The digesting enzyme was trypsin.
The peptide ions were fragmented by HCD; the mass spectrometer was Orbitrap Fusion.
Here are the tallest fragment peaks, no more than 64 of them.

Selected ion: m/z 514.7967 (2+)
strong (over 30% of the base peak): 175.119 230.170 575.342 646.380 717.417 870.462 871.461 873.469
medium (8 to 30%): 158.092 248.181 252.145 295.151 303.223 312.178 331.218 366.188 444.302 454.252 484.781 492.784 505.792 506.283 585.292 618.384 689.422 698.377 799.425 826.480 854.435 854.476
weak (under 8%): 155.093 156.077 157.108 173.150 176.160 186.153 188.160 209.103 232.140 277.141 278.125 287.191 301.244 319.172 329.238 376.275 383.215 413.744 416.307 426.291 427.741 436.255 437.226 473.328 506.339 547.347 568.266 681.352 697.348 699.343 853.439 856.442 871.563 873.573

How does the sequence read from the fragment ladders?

A precursor at m/z 514.7967 with charge 2+ means a neutral mass of 1027.579 Da.

y-ion series, C-terminus onward, starting at 19.018 (water plus a proton):
y1 175.119: +156.101 = R
y2 312.178: +137.059 = H
y3 383.215: +71.037 = A
y4 454.252: +71.037 = A
y5 585.292: +131.040 = M
y6 698.377: +113.085 = L/I
From the last y ion to the whole peptide (MH+): 330.21 = T with the terminal +229.16

b ions, from the N-terminus, starting at a proton (1.007):
b1 331.218: +330.211 = T with the terminal +229.16
b2 444.302: +113.084 = L/I
b3 575.342: +131.040 = M
b4 646.380: +71.038 = A
b5 717.417: +71.037 = A
b6 854.476: +137.059 = H
Remainder from the last b ion to MH+ minus water: 156.10 = R

Answer: the peptide is [TMT6plex]-TIMAAHR, with calculated mass 1027.580 Da. The steps do not tell L from I, so the letters chosen there are not shown by the ladders.

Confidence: 99%
Fragment assignments:
157.108 → y1-H2O+
158.092 → y1-NH3+
175.119 → y1+
209.103 → int(AH)
230.170 → tag ion
295.151 → y2-NH3+
303.223 → a1+
312.178 → y2+
331.218 → b1+
366.188 → y3-NH3+
383.215 → y3+
416.307 → a2+
426.291 → b2-H2O+
427.741 → b6++
437.226 → y4-NH3+
444.302 → b2+
454.252 → y4+
505.792 → prec-H2O++
506.283 → prec-NH3++
547.347 → a3+
568.266 → y5-NH3+
575.342 → b3+
585.292 → y5+
618.384 → a4+
646.380 → b4+
681.352 → y6-NH3+
689.422 → a5+
698.377 → y6+
717.417 → b5+
826.480 → a6+
854.476 → b6+